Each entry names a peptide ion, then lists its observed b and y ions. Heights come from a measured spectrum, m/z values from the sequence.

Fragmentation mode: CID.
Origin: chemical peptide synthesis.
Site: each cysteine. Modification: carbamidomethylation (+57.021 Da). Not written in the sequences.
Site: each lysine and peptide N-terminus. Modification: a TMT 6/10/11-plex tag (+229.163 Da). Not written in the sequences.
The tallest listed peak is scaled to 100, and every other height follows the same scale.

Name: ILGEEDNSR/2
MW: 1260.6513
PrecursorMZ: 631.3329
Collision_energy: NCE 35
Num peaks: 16
262.151 3 y2
343.254 35 b1
375.157 2 y6++
376.194 76 y3
456.338 25 b2
491.221 20 y4
513.360 9 b3
620.263 21 y5
642.402 24 b4
749.306 4 y6
771.445 26 b5
806.328 34 y7
886.472 100 b6
919.412 60 y8
1000.515 10 b7
1087.547 13 b8

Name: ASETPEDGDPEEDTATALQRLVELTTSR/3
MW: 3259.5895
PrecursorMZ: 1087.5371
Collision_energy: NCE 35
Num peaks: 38
388.239 1 b2
517.282 3 b3
577.330 3 y5
618.330 4 b4
693.907 1 y12++
706.373 1 y6
744.431 1 y13++
779.949 3 y14++
805.441 1 y7
830.473 18 y15++
844.425 2 b6
887.987 4 y16++
918.525 1 y8
952.508 6 y17++
959.452 15 b7
1016.473 4 b8
1065.556 100 y19++
1123.069 1 y20++
1131.500 24 b9
1151.580 23 y21++
1172.043 2 b20++
1202.685 5 y10
1209.093 2 y22++
1228.553 1 b10
1273.615 1 y23++
1278.119 2 b22++
1315.769 1 y11
1322.141 4 y24++
1342.641 3 b23++
1357.596 3 b11
1372.665 5 y25++
1386.806 3 y12
1449.706 1 b25++
1480.702 1 y27++
1486.638 3 b12
1487.854 1 y13
1543.746 5 b27++
1601.665 4 b13

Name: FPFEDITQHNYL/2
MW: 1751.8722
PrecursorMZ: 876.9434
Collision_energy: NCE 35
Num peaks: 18
377.239 9 b1
546.267 9 y4
621.360 2 b3
672.843 16 b9++
674.326 2 y5
688.828 2 y11++
729.864 100 b10++
750.402 6 b4
775.373 5 y6
811.396 62 b11++
865.429 16 b5
888.457 4 y7
978.513 14 b6
1003.484 2 y8
1079.561 12 b7
1207.620 30 b8
1344.679 4 b9
1376.648 9 y11

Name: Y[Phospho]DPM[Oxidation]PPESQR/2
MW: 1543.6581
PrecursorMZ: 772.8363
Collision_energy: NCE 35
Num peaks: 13
303.178 2 y2
390.210 7 y3
473.200 5 b1
519.252 1 y4
588.227 100 b2
616.305 2 y5
685.280 3 b3
713.358 52 y6
832.315 38 b4
957.446 67 y8
1072.473 2 y9
1155.463 6 b7
1370.554 2 b9